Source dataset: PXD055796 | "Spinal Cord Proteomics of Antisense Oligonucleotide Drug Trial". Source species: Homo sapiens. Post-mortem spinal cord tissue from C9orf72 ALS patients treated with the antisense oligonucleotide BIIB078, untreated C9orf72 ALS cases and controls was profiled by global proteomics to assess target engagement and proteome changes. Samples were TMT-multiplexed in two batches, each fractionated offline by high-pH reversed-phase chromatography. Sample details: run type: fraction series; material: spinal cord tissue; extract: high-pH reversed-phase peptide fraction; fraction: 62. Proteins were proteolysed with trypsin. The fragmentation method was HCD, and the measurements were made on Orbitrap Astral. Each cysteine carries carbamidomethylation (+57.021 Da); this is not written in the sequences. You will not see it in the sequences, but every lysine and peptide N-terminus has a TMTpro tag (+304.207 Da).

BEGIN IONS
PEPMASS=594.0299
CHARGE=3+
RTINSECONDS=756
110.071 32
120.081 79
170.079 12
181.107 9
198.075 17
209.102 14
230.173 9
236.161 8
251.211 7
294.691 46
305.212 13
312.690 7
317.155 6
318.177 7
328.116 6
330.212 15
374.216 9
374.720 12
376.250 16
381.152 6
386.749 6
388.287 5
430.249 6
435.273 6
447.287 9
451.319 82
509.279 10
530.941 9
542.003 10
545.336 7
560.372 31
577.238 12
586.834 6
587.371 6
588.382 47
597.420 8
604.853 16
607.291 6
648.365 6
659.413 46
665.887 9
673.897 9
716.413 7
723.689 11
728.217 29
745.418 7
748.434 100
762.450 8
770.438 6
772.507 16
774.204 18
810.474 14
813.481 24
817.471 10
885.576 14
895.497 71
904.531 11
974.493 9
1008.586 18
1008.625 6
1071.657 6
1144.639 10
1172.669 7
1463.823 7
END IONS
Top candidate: AAIMGFILAHK, 99%
Calculated monoisotopic mass: 1779.0726 Da
Explained intensity: 62%
Cleavages seen: 10 of 10
Protein match: Amine oxidase [flavin-containing] B (MAOB, P27338)
Species: Homo sapiens
Order taken from the database: none
Assigned peaks: 451.319: y1+; 588.382: y2+; 294.691: y2++; 659.413: y3+; 330.212: y3++; 772.507: y4+; 386.749: y4++; 885.576: y5+; 545.336: y7++; 376.250: b1+; 447.287: b2+; 560.372: b3+; 748.434: b5+; 895.497: b6+; 1008.586: b7+; 181.107: int(AH-CO); 209.102: int(AH); 435.273: int(ILAH); 110.071: immonium H; 120.081: immonium F; 305.212: tag ion